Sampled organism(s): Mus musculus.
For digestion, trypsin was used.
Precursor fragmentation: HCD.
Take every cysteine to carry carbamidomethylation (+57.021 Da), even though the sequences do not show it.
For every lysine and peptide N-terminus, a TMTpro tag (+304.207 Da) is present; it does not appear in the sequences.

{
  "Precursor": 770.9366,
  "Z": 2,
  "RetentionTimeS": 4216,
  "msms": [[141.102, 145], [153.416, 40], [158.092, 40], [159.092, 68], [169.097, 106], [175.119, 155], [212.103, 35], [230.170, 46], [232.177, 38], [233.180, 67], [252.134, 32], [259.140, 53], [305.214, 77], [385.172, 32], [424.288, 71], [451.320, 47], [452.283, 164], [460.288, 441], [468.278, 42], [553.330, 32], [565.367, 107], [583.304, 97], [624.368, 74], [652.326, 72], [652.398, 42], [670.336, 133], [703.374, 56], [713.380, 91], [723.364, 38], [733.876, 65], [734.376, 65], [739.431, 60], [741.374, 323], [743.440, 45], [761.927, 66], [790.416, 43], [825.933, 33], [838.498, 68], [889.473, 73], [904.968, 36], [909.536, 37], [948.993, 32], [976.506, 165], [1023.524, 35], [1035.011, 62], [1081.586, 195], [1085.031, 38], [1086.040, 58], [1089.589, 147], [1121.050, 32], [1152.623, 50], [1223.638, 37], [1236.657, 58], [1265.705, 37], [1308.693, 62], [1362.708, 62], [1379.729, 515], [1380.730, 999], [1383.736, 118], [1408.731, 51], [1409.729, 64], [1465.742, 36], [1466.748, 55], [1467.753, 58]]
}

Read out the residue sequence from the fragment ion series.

Converting the precursor at m/z 770.9366 (2+) to neutral mass gives 1539.859 Da.

For the y series, read from the C-terminus and start from water plus a proton (19.018):
y1 175.119: +156.101 = R
y 460.288: +285.169 = an unresolved gap
y 703.374: +243.086 = a gap that may be D + Q, or E + N, or G + W (this step gives no order)
y 889.473: +186.099 = a gap that may be W, or S + V (this step gives no order)
y 976.506: +87.033 = S
y 1089.589: +113.083 = L/I
Whole peptide (MH+) minus the last y ion: 451.28 = F with the terminal +304.21

Reading the b ions from the N-terminus, with a proton (1.007) as the start:
b1 452.283: +451.276 = F with the terminal +304.21
b2 565.367: +113.084 = L/I
b3 652.398: +87.031 = S
b4 739.431: +87.033 = S
b5 838.498: +99.067 = V
b6 909.536: +71.038 = A
b8 1081.586: +172.050 = a gap that may be D + G (this step gives no order)
b9 1152.623: +71.037 = A
b10 1265.705: +113.082 = L/I
The whole peptide (MH+ - H2O) lies 257.15 above the last b ion, matching a gap that may be R + T (this step gives no order)

Across the two ladders, b 1265.705 to the complement of y 175.119: 101.05 = T

Together the steps give FLSSVA(172.050 Da)ALTR, with each open stretch written as its mass. Read L as L or I.

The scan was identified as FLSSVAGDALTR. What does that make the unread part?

172.050 = GD (calculated 172.048)
Total: 1539.858 Da calculated, 1539.859 Da from the precursor.

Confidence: 0.99
Labelled peaks: 175.119 is y1, 460.288 is y4, 703.374 is y7, 889.473 is y9, 976.506 is y10, 1089.589 is y11, 452.283 is b1, 565.367 is b2, 652.398 is b3, 739.431 is b4, 838.498 is b5, 909.536 is b6, 1081.586 is b8, 1152.623 is b9, 1265.705 is b10, 158.092 is y1-NH3, 259.140 is y2-NH3, 424.288 is a1, 761.927 is precursor-H2O 2+, 305.214 is cleaved tag